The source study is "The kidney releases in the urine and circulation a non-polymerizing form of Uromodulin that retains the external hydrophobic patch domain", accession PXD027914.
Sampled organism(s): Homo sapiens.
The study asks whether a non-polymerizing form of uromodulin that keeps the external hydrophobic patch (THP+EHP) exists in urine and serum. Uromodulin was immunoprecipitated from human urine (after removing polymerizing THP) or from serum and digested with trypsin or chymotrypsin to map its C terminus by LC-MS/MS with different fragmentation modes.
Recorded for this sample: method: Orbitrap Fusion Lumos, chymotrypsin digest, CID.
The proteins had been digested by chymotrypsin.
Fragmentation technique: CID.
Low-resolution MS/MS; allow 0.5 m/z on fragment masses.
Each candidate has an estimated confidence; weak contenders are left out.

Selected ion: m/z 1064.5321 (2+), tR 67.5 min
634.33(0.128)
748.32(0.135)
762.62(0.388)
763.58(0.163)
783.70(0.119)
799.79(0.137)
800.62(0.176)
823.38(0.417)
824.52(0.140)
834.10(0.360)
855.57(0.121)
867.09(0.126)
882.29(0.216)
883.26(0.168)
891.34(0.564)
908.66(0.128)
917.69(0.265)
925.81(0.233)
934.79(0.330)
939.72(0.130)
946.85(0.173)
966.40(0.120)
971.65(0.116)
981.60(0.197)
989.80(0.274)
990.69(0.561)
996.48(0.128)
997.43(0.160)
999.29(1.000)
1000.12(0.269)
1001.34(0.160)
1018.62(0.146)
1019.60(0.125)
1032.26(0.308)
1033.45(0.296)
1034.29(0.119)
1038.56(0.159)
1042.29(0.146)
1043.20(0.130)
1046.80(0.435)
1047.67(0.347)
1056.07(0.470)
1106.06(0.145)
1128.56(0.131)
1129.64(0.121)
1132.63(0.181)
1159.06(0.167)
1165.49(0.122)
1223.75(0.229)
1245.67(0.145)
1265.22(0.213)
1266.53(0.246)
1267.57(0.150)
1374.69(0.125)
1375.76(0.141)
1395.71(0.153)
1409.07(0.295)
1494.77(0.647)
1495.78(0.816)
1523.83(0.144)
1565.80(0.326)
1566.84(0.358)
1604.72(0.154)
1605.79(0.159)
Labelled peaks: y6 at 634.33; y9 +REV at 1018.62; y10 +N at 1132.63; y11 +L at 1245.67; y12 +E at 1374.69; y14 +TE at 1604.72; y15²⁺ +K at 867.09; y16²⁺ +T at 917.69; b8 at 996.48; b10 +NR at 1266.53; b11 +E at 1395.71; b12 +V at 1494.77; b13 +A at 1565.80; b14²⁺ +T at 834.10; b16²⁺ +NS at 934.79; b17²⁺ +E at 999.29; a7 at 855.57; b10 13C at 1267.57; b13 13C at 1566.84; y14 13C at 1605.79
Top hit: FFTKTEELNREVATNSEL
Est. probability: 99%
Chemical formula: C93H146N24O33
Error: +0.6 ppm
Matched intensity: 34%
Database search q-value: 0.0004
Measured neutral mass: 2127.050 Da
Order not shown by the fragments: T5-E6, N15-S16